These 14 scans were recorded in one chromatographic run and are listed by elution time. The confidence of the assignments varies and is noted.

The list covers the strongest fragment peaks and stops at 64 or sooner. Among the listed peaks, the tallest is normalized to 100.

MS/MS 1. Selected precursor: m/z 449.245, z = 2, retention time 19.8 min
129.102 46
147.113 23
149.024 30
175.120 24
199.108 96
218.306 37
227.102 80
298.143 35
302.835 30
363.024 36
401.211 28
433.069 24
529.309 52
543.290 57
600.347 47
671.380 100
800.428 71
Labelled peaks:
y1-18 129.102
y1 147.113
a2 199.108
b2 227.102
b3 298.143
y4 529.309
y5 600.347
y6 671.380
y7 800.428
Best candidate: PEAAPERK, very strong, 99%
Modifications: none | Matched intensity: 67% | Residues the ladder does not order: P5-R7

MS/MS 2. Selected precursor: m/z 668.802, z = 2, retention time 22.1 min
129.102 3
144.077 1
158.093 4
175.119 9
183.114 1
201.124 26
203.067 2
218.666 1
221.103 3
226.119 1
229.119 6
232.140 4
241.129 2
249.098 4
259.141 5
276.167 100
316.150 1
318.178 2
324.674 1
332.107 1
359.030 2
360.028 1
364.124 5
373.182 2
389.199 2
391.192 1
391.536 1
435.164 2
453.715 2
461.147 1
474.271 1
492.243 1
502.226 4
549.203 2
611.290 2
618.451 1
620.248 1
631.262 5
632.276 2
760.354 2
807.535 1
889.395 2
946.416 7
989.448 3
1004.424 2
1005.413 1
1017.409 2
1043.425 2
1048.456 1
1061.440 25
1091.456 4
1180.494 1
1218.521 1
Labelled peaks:
y1-17 158.093
y1 175.119
a2 201.124
internal-SD 203.067
b2 229.119
y2-17 259.141
y2 276.167
b3 316.150
y5^2 324.674
internal-SDE 332.107
y3-18 373.182
y6^2 389.199
y3 391.192
y7^2 453.715
y4 492.243
y8-18^2 502.226
y10^2 611.290
y6-17 760.354
y7-17 889.395
b8 946.416
y8-17 1004.424
b9-18 1043.425
b9 1061.440
y9-17 1091.456
Best candidate: DLSDEERTDTR, very strong, 99%
Modifications: none | Matched intensity: 79% | Residues the ladder does not order: none

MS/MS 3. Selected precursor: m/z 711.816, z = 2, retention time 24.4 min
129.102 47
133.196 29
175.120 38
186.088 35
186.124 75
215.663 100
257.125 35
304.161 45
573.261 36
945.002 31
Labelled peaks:
y1 175.120
b2 186.088
b3 257.125
y2 304.161
y5 573.261
Best candidate: GQASSGSFQPGDER, strong, 90%
Modifications: none | Matched intensity: 40% | Residues the ladder does not order: G1-Q2, S4-Q9, P10-D12

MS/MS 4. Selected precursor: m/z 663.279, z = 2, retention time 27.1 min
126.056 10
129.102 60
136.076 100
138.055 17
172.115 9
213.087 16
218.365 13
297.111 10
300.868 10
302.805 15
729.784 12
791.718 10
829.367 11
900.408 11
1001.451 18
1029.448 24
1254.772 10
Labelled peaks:
Y immonium 136.076
y2 297.111
b7 829.367
b8 900.408
a9 1001.451
b9 1029.448
Best candidate: ELREDEGAEYD, moderate, 80%

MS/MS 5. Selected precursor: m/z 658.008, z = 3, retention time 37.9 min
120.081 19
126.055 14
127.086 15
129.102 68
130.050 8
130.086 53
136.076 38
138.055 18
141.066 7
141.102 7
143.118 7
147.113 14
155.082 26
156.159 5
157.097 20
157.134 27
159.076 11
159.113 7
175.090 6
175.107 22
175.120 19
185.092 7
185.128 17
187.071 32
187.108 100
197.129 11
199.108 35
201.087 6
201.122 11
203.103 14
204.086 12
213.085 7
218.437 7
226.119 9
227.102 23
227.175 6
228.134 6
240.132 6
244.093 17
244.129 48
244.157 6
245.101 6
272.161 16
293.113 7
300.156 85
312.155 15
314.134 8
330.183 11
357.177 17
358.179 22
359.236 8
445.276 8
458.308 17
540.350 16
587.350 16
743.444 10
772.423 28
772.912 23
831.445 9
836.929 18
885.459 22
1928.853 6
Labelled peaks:
a2 175.107
y1 175.120
b2-18 185.092
b2 203.103
a3 272.161
b3 300.156
internal-PES 314.134
y3 359.236
y4 458.308
y5 587.350
y7 743.444
y14^2 772.423
y15^2 836.929
y16^2 885.459
Best candidate: TTPESVQRSENGVEVIAR, strong, 90%
Modifications: none | Matched intensity: 25% | Residues the ladder does not order: S5-N11, G12-V13, I16-A17

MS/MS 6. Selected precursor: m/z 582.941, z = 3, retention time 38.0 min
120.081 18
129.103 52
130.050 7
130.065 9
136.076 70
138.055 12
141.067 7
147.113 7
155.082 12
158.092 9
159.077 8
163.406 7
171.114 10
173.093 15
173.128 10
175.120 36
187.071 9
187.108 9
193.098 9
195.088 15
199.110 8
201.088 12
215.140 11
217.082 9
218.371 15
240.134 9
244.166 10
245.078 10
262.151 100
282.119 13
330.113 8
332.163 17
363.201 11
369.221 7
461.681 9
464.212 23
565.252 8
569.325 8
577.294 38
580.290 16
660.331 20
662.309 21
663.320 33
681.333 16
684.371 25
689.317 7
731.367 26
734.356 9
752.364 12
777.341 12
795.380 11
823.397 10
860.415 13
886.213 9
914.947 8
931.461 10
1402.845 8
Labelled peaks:
y1-17 158.092
y1 175.120
b2 195.088
y2 262.151
b3 282.119
b8-18^2 332.163
y4 464.212
y5 577.294
b7 580.290
y6-64 660.331
b8-18 663.320
b8 681.333
y7-64 731.367
b9-18 734.356
b9 752.364
y7-18 777.341
y7 795.380
b10 823.397
y8-64 860.415
Best candidate: GHSLGGATAAEAM(ox)LSDSR, very strong, 99%
Modifications: oxidation on M13 | Matched intensity: 46% | Residues the ladder does not order: G1-H2, L4-A7, A12-M13, S15-D16

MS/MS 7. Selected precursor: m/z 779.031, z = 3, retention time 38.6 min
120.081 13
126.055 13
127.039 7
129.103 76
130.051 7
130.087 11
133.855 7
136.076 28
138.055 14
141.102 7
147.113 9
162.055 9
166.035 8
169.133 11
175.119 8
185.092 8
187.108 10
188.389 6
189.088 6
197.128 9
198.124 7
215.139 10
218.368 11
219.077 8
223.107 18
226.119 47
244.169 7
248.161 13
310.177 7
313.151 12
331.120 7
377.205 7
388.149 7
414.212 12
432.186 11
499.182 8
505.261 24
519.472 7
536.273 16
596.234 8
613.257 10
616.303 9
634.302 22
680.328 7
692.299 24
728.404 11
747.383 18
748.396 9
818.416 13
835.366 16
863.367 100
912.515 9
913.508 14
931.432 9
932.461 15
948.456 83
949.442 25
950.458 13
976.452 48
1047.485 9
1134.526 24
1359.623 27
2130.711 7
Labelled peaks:
y1-18 129.103
y1-17 130.087
Y immonium 136.076
y1 147.113
internal-PQ-28 198.124
internal-PQ 226.119
y2 248.161
internal-PQS 313.151
y3 377.205
internal-SDNA 388.149
b4 414.212
b8^2 432.186
y5 505.261
internal-PQSDNA 613.257
y6-18 616.303
y6 634.302
y13^2 680.328
b6 692.299
y7 747.383
y8 818.416
a8 835.366
b8 863.367
y9 932.461
a9 948.456
b9 976.452
y10 1047.485
y11 1134.526
y13 1359.623
Best candidate: RGAEYDNGIPQSDNAIEAGETK, very strong, 99%
Modifications: none | Matched intensity: 66% | Residues the ladder does not order: R1-E4, Y5-D6, N7-G8, P10-Q11, A18-G19

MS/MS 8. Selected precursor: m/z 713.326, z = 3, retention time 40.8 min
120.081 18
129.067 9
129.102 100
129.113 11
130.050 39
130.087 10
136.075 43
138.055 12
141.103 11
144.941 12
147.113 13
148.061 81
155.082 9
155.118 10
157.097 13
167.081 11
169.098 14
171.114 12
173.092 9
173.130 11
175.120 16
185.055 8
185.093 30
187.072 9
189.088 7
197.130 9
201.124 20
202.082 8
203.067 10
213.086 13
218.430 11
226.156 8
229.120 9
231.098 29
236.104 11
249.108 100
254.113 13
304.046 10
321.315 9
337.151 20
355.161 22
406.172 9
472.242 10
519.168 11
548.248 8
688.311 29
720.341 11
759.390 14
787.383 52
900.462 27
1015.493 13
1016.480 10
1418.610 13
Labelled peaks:
y1-18 130.050
y1 148.061
y2-18 231.098
y2 249.108
internal-PSSTV 472.242
b6 688.311
y7 720.341
a7 759.390
b7 787.383
b8 900.462
b9 1015.493
b13 1418.610
Best candidate: KLEDSDVIDDSNSPSSTVTE, strong, 90%
Modifications: none | Matched intensity: 41% | Residues the ladder does not order: K1-D6, D10-S13, P14-V18

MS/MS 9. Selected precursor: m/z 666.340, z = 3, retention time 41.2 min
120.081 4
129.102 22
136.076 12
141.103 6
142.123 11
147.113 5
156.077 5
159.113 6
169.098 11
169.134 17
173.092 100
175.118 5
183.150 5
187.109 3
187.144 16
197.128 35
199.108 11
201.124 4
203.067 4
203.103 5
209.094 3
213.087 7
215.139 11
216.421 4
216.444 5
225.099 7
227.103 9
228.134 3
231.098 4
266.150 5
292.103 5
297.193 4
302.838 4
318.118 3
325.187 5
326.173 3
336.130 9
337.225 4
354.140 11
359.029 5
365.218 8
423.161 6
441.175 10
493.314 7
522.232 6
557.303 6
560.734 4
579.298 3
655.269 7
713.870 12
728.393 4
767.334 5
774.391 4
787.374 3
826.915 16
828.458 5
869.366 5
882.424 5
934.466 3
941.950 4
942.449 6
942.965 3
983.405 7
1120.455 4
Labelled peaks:
y2 173.092
internal-PAP 266.150
internal-KPA 297.193
b3-18 336.130
b3 354.140
internal-PAPV 365.218
b4-18 423.161
b4 441.175
b5-18 522.232
b10^2 560.734
b6 655.269
b8 869.366
b9 983.405
b10 1120.455
Best candidate: DTHSVDVDNHIVKPAPVPG, strong, 90%
Modifications: none | Matched intensity: 34% | Residues the ladder does not order: D1-H3, V5-D6, V7-D8, I11-V17, P18-G19

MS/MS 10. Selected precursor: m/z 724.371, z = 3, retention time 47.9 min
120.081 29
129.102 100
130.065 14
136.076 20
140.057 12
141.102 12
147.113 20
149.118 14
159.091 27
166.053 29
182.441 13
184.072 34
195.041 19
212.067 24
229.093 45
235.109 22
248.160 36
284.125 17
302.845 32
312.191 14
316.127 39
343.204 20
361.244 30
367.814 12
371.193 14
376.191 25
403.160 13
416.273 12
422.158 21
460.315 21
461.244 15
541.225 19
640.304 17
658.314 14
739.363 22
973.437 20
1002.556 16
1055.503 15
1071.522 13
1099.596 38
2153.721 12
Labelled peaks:
y1-18 129.102
y1 147.113
W immonium 159.091
b2-17 212.067
b2 229.093
y2 248.160
internal-PGE 284.125
b3 316.127
y3 361.244
internal-SWE 403.160
y4 460.315
internal-PGEQE 541.225
b8 973.437
y9 1002.556
y10 1099.596
Best candidate: NNSWEVKDVPGEQEVVLTK, very strong, 99%
Modifications: none | Matched intensity: 49% | Residues the ladder does not order: W4-D8, G11-V15

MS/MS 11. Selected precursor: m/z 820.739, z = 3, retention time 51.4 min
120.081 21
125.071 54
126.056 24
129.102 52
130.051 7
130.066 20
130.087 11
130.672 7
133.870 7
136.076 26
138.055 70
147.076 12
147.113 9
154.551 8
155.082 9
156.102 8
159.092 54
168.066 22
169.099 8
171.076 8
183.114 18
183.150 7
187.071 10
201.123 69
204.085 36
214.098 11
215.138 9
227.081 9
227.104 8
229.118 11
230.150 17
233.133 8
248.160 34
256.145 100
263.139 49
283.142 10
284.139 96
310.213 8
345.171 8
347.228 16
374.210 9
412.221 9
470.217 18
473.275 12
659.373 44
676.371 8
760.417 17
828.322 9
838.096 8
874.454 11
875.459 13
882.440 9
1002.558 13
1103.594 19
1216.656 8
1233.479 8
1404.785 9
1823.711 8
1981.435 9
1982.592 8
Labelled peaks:
y1-18 129.102
y1-17 130.087
y1 147.113
W immonium 159.092
a2 201.123
b2 229.118
y2-18 230.150
y2 248.160
y3 347.228
internal-PSQV 412.221
internal-PWW 470.217
y6 659.373
y7 760.417
y8 874.454
y9 1002.558
y10 1103.594
y13 1404.785
Best candidate: EVPWWGDGESTLTKNTPSQVTK, strong, 90%
Modifications: none | Matched intensity: 34% | Residues the ladder does not order: E1-V2, P3-E9, S10-L12, P17-Q19

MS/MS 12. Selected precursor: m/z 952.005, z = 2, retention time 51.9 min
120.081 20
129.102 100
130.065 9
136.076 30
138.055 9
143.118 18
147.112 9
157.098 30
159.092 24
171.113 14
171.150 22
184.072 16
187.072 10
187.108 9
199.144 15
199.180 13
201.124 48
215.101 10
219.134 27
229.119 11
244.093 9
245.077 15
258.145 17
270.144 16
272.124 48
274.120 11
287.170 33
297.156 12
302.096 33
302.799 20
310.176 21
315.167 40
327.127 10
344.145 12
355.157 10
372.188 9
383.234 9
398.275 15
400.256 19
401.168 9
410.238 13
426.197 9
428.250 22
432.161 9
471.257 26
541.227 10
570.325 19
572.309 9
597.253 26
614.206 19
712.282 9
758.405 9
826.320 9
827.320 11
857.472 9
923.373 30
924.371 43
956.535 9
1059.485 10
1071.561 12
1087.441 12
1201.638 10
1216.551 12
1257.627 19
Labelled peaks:
a2 171.150
b2 199.144
y2-18 201.124
y2 219.134
b4 398.275
b6 570.325
b9 857.472
b10 956.535
b11 1071.561
b13 1257.627
Best candidate: VVKAGDVTSVDEGIGSGLLS, strong, 90%
Modifications: none | Matched intensity: 17% | Residues the ladder does not order: K3-A4, G5-D6, V7-S9, E12-G13, I14-L18, L19-S20

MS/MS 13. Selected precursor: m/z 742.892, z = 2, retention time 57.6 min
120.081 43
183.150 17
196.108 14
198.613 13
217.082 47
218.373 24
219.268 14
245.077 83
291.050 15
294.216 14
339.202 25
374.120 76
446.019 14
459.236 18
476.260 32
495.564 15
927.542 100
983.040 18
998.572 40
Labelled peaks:
F immonium 120.081
a2 217.082
b2 245.077
internal-PIQ 339.202
b3 374.120
y4-17 459.236
y4 476.260
y8 927.542
y9 998.572
Best candidate: DEEIAPIQLPGFR, strong, 90%
Modifications: none | Matched intensity: 75% | Residues the ladder does not order: D1-E2, P6-L9, P10-R13

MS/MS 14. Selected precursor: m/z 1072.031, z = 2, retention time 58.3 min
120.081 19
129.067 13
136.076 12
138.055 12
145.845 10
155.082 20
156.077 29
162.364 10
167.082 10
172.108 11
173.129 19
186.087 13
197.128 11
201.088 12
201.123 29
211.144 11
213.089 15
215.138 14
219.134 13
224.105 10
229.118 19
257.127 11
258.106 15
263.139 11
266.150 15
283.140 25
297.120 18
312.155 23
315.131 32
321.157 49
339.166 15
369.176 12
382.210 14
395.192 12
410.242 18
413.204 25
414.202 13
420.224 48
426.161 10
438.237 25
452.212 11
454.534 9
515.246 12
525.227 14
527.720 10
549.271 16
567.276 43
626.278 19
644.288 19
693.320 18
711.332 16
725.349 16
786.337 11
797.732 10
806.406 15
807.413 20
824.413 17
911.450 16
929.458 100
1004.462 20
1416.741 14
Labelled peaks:
F immonium 120.081
a2 173.129
b2 201.123
y2 219.134
internal-EGQ-18 297.120
b3-18 312.155
internal-EGQ 315.131
internal-PGPS 339.166
b4-18 369.176
internal-PSVE 413.204
internal-PGPSV 438.237
b5 515.246
internal-PGPSVE 567.276
b6-18 626.278
b6 644.288
b7-18 725.349
y10-18 911.450
y10 929.458
b9 1004.462
Best candidate: TVEGQEVNFPLPGPSVEGSLS, strong, 90%
Modifications: none | Matched intensity: 42% | Residues the ladder does not order: T1-V2, E3-Q5, V7-F9, P10-L11, P12-S19, L20-S21

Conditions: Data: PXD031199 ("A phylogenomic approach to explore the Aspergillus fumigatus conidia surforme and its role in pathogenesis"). The sample: material: conidial surface peptides (trypsin shaving); medium: potato dextrose agar. The protease used was trypsin. Instrument | Q Exactive HF.